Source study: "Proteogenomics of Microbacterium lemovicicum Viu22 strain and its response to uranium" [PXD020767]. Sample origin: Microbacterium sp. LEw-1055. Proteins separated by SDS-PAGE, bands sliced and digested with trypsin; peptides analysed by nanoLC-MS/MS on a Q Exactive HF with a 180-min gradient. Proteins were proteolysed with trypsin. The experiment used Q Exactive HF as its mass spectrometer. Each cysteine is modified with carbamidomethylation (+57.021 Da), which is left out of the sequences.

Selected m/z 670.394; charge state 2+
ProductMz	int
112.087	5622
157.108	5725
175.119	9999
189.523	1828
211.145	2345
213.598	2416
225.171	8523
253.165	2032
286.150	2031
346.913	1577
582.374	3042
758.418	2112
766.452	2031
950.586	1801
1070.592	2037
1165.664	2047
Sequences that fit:
* RLVAAAPSLASQR | likely, 70%
* RLVAAAPSIASQR | unlikely, 20%
Peak annotations (first sequence): 175.119 y1, 758.418 y7, 1070.592 y11, 582.374 b6, 766.452 b8, 950.586 b10, 1165.664 b12, 157.108 y1-H2O, 286.150 y2-NH3, 253.165 b2-NH3, 112.087 immonium R-NH3